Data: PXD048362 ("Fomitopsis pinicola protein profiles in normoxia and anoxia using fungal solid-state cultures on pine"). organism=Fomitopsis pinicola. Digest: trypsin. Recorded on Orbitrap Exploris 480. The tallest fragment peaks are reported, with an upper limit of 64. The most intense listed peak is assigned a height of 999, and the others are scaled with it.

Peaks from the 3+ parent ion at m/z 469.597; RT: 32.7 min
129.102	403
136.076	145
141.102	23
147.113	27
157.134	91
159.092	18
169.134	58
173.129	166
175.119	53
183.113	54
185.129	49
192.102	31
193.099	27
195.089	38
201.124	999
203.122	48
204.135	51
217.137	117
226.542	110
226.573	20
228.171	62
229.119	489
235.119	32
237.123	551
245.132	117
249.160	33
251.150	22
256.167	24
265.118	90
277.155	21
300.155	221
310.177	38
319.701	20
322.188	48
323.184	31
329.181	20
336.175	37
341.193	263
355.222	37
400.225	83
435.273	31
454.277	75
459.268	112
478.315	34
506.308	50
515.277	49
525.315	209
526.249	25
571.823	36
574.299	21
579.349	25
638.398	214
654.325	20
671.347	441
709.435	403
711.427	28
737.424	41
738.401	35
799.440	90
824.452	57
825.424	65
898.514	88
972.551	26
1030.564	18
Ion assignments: 175.119 y1 +R, 972.551 y8, 201.124 b2 +TV, 183.113 b2-H2O, 173.129 a2
Plausible peptides:
* TVPHTVQIENIR (75%)
* something unlisted (25%)
Measured neutral mass: 1405.769 Da
Apparently also in the isolation window: DLALAIHGK, 2+, precursor 469.28. Ions: 147.113 y1, 204.135 y2, 229.119 b2, 300.155 b3, 341.193 y3, 454.277 y4, 525.315 y5, 638.398 y6, 709.435 y7